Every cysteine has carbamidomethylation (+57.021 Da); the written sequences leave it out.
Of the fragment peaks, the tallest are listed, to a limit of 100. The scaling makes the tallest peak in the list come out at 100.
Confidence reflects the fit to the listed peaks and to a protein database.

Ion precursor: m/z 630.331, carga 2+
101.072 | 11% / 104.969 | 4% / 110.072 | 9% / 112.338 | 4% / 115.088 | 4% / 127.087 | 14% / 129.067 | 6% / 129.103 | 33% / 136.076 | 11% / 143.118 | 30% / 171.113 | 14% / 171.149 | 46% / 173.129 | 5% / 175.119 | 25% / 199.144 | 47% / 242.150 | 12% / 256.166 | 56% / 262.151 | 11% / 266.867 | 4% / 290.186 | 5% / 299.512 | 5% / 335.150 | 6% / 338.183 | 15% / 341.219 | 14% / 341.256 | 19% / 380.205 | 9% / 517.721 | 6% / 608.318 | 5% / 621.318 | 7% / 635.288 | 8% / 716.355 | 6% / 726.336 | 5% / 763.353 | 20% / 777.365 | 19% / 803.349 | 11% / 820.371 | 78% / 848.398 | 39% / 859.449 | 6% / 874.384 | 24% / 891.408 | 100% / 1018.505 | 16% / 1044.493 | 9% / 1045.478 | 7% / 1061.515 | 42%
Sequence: VVGIAGGAEK[Carbamyl]CR (0.90)
Elemental formula: C51H90N18O17S | Monoisotopic mass: 1258.6452 Da | Explained intensity: 68% | Order not shown by the fragments: G7-A8, E9-K10
Peak annotations: 101.072 is int AG-CO, 129.067 is int AG, 143.118 is int GI-CO, 171.113 is int GI, 171.149 is a2, 175.119 is y1, 199.144 is b2, 242.150 is int GIA, 256.166 is b3, 335.150 is y2, 341.219 is int VGIA, 621.318 is precursor-H2O^2, 635.288 is y4, 763.353 is y6, 803.349 is y7-NH3, 820.371 is y7, 874.384 is y8-NH3, 891.408 is y8, 1044.493 is y10-NH3, 1061.515 is y10

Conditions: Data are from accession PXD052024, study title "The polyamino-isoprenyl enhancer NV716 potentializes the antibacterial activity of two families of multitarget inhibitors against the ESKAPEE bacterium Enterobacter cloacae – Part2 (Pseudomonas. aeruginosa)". Taxon: Pseudomonas aeruginosa BWHPSA046. Protease used: trypsin. Run on Q Exactive Plus. The peak lists were processed by MaxQuant, which moves fragments of known charge to their 1+ m/z.